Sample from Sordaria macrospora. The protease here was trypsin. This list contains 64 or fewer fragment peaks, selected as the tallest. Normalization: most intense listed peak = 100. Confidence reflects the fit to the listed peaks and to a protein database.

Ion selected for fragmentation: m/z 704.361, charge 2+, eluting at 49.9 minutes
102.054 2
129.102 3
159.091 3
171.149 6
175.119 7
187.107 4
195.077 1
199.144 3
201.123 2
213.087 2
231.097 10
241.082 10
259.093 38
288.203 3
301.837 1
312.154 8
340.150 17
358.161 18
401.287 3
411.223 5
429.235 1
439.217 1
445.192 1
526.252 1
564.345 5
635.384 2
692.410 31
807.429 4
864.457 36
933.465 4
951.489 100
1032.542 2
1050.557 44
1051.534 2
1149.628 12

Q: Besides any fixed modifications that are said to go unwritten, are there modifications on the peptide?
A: None.

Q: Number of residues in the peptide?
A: It contains 13 residues.

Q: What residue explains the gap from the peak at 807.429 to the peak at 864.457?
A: Observed difference: 57.028. Matching residue: glycine (G). Residue mass: 57.021.

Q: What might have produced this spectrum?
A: EEVVSGDGAYLLR 99%

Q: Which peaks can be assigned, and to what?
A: 175.119: y1+, 288.203: y2+, 401.287: y3+, 564.345: y4+, 635.384: y5+, 692.410: y6+, 807.429: y7+, 864.457: y8+, 951.489: y9+, 1050.557: y10+, 1149.628: y11+, 259.093: b2+, 358.161: b3+, 1032.542: y10-H2O+, 241.082: b2-H2O+, 340.150: b3-H2O+, 439.217: b4-H2O+, 526.252: b5-H2O+, 102.054: a1+, 231.097: a2+, 171.149: internal-VV-CO, 187.107: internal-VS, 199.144: internal-VV

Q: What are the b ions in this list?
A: b2 and b3.